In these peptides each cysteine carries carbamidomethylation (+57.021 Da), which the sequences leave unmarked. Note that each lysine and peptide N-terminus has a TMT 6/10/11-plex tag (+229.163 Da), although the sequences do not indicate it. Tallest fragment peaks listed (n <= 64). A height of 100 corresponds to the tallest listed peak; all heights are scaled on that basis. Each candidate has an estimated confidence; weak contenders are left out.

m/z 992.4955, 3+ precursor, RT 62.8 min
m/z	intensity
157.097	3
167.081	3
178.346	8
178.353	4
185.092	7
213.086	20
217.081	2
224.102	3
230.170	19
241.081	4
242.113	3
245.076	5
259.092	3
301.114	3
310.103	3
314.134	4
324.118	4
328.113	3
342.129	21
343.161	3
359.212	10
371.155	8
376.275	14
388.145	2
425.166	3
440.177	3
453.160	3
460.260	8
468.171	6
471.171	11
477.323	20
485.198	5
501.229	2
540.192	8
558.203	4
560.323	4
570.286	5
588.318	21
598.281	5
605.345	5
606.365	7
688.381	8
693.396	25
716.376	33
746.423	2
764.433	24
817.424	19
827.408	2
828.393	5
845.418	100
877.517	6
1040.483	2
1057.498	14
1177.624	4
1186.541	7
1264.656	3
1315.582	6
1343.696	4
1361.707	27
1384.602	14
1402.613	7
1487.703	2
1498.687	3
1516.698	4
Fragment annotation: 376.275: y1 +K; 477.323: y2 +T; 606.365: y3 +E; 693.396: y4 +S; 764.433: y5 +A; 877.517: y6 +L; 1177.624: y9 +GEN; 1264.656: y10 +S; 1361.707: y11 +P; 359.212: b1 +E; 460.260: b2 +T; 588.318: b3 +Q; 716.376: b4 +Q; 845.418: b5 +E; 1057.498: b7 +PD; 1186.541: b8 +E; 1315.582: b9 +E; 1402.613: b10 +S; 746.423: y5-H2O; 1343.696: y11-H2O; 827.408: b5-H2O; 828.393: b5-NH3; 1384.602: b10-H2O; 560.323: a3; 688.381: a4; 817.424: a5; 157.097: PS-CO internal; 167.081: PS-H2O internal; 185.092: PS internal; 213.086: PD internal; 217.081: ES internal; 224.102: PSG-H2O internal; 241.081: EE-H2O internal; 242.113: PSG internal; 245.076: DE internal; 259.092: EE internal; 301.114: GEN internal; 324.118: EPD-H2O internal; 342.129: EPD internal; 371.155: PSGE internal; 388.145: SGEN internal; 471.171: EPDE internal; 485.198: PSGEN internal; 558.203: PDEES internal; 598.281: PSGENL internal; 230.170: tag ion
Candidates:
1. ETQQEPDEESLVPSGENLASETK: 99%
Mods: only the fixed ones; Monoisotopic mass: 2974.4661 Da; Precursor error: -0.5 ppm; Matched intensity: 88%; Cleavages seen: 18 of 22; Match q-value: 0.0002

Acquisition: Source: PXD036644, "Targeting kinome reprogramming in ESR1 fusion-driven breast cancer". The study's record names Homo sapiens and Mus musculus. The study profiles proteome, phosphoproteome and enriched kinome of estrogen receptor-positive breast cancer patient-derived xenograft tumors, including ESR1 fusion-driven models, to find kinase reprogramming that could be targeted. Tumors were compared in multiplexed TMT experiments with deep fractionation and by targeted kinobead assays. Cryo-pulverized tumors lysed in 8M urea, LysC/trypsin digested, TMT11 labelled, high-pH RP fractionated (96 to 25 fractions); Fe-NTA phosphopeptide enrichment; Easy-nLC 1200 with Orbitrap Fusion Lumos, HCD. Protein digestion was performed with trypsin. MS2 fragmentation method: HCD.